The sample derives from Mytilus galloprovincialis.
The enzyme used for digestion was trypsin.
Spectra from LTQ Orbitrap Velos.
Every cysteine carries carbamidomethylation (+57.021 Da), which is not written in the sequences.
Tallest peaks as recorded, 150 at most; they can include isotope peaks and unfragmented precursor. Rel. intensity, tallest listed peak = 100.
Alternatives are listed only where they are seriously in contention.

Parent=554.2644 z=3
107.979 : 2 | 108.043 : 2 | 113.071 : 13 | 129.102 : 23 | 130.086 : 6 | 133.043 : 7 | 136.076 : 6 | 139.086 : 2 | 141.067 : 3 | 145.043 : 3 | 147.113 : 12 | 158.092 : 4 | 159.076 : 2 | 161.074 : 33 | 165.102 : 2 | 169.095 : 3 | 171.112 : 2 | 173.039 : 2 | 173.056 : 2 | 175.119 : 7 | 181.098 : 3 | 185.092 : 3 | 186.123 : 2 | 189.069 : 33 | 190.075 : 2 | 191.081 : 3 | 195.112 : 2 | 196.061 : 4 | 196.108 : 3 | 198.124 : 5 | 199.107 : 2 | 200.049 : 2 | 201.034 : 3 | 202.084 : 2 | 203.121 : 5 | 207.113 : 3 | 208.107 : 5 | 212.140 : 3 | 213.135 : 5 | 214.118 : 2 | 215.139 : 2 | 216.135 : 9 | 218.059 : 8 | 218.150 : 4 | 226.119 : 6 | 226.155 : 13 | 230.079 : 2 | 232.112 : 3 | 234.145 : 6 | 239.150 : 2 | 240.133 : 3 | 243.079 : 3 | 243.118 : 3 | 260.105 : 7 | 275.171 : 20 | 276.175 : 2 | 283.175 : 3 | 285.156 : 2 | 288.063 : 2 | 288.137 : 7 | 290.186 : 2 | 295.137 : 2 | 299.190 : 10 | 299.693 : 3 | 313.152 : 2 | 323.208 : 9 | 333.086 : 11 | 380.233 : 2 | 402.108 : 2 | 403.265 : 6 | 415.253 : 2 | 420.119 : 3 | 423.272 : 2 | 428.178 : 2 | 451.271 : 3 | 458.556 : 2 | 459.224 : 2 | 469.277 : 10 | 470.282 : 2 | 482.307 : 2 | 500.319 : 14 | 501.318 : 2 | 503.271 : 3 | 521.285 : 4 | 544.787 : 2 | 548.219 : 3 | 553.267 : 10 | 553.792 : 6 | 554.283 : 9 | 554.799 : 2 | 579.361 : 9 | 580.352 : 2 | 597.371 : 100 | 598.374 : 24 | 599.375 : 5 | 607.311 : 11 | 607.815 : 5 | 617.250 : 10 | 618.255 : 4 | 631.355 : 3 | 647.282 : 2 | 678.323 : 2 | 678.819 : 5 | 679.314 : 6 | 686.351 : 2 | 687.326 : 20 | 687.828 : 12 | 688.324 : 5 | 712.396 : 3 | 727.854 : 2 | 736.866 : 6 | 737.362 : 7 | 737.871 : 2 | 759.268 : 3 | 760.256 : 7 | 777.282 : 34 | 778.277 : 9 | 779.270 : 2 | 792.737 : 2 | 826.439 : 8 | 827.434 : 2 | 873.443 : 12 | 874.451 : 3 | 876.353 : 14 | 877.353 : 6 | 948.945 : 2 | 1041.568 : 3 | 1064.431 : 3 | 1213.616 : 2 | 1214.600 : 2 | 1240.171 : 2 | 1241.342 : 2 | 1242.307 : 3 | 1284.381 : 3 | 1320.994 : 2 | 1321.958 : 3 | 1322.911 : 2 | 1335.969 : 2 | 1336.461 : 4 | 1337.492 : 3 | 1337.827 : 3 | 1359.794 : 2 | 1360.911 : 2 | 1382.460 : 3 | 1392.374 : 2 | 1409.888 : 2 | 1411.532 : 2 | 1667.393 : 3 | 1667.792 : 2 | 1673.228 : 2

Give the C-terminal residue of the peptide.
K (lysine).

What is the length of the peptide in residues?
A total of 16 residues.

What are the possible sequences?
* GMVCGDSKNDPPKGAK, probability 0.99

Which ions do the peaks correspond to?
- 129.10: y1-H2O
- 130.09: y1-NH3
- 133.04: C(cam) immonium
- 147.11: y1
- 161.07: a2
- 173.06: int GD
- 186.12: int KG
- 189.07: b2
- 195.11: int PP
- 198.12: int SK-H2O
- 202.08: int ND-CO
- 216.14: int SK
- 218.06: int CG
- 218.15: y2
- 226.16: int PK
- 230.08: int ND
- 232.11: int VC-CO
- 260.11: int VC
- 275.17: y3
- 276.18: y3 iso1
- 283.18: int PKG
- 288.14: b3
- 299.19: y6²⁺
- 299.69: y6²⁺ iso1
- 323.21: int PPK
- 333.09: int CGD
- 403.27: y4
- 420.12: int CGDS
- 458.56: y13³⁺
- 500.32: y5
- 501.32: y5 iso1
- 521.29: y10²⁺
- 597.37: y6
- 598.37: y6 iso1
- 599.38: y6 iso2
- 607.31: y12²⁺
- 607.82: y12²⁺ iso1
- 678.32: y13-H2O²⁺
- 678.82: y13-NH3²⁺
- 687.33: y13²⁺
- 687.83: y13²⁺ iso1
- 688.32: y13²⁺ iso2
- 712.40: y7
- 727.85: y14-H2O²⁺
- 736.87: y14²⁺
- 737.36: y14²⁺ iso1
- 826.44: y8
- 1041.57: y10
- 1213.62: y12